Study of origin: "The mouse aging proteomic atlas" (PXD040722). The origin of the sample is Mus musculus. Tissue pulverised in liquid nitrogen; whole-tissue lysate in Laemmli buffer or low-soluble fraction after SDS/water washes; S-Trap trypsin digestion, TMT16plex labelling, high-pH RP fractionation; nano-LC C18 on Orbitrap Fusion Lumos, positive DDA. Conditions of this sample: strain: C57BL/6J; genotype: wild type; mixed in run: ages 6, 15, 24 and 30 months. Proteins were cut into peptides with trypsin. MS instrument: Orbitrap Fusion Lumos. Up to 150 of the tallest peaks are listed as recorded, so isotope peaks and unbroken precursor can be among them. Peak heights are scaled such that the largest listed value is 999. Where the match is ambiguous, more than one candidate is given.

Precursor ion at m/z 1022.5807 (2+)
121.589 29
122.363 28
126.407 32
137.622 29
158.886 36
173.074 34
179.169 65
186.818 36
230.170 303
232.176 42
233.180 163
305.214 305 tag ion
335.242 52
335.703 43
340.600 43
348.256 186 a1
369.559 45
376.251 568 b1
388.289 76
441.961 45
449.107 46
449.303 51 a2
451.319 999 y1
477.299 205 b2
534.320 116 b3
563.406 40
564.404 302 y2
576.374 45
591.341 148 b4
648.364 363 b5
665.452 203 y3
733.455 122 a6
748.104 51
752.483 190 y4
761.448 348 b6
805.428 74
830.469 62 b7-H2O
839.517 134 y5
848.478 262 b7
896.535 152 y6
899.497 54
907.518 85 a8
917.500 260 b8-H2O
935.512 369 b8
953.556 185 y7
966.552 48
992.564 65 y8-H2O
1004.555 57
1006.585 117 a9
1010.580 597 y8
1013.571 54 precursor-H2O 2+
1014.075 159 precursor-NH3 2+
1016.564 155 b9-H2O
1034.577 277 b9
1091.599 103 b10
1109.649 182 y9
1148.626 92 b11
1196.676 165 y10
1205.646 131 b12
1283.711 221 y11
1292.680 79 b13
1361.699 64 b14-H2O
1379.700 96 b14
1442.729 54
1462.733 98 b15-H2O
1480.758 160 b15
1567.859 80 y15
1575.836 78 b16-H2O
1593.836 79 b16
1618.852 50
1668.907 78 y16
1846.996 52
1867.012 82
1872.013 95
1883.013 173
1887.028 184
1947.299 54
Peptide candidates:
* [TMTpro]-ATGGGLSSVGGGSSTIK[TMTpro]	confident
Modifications: a TMTpro tag on the N-terminus and a TMTpro tag on K17; Elemental formula: C74[13C]14H152N20[15N]4O30; Calculated monoisotopic mass: 2043.1457 Da; Mass error: +0.5 ppm; Share of listed intensity explained: 79%; Bond coverage: 16 of 16; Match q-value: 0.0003; Source protein: Keratin, type II cytoskeletal 6B (KRT6B, P04259); Species: Homo sapiens; Observed mass: 2043.147 Da